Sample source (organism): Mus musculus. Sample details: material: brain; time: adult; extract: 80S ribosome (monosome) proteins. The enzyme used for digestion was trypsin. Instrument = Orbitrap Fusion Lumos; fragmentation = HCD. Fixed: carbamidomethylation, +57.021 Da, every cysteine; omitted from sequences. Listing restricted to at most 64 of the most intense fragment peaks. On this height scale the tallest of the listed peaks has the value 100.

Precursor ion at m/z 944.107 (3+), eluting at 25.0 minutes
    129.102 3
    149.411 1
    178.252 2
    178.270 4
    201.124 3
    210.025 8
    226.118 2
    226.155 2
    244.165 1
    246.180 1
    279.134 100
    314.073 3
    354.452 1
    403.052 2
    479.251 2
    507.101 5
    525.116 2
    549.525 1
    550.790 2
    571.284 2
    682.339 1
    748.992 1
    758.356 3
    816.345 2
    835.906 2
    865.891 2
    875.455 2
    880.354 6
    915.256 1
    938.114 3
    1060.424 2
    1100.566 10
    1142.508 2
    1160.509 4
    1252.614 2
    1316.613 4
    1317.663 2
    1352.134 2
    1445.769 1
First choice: KAEGAGTEEEGTPKESEPQAAADATEVK (confidence 60%)
Measured neutral mass: 2829.299 Da
Peaks accounted for:
    129.102 3 y(1)-H2O
    149.411 1 n/a
    178.252 2 n/a
    178.270 4 n/a
    201.124 3 n/a
    210.025 8 n/a
    226.118 2 n/a
    226.155 2 n/a
    244.165 1 n/a
    246.180 1 y(2)
    279.134 100 n/a
    314.073 3 n/a
    354.452 1 n/a
    403.052 2 n/a
    479.251 2 n/a
    507.101 5 n/a
    525.116 2 n/a
    549.525 1 n/a
    550.790 2 y(11)^2
    571.284 2 n/a
    682.339 1 n/a
    748.992 1 n/a
    758.356 3 n/a
    816.345 2 n/a
    835.906 2 y(16)^2
    865.891 2 b(17)^2
    875.455 2 y(9)
    880.354 6 n/a
    915.256 1 n/a
    938.114 3 precursor-H2O^3
    1060.424 2 n/a
    1100.566 10 y(11)
    1142.508 2 b(23)^2
    1160.509 4 b(12)
    1252.614 2 n/a
    1316.613 4 y(13)
    1317.663 2 n/a
    1352.134 2 n/a
    1445.769 1 n/a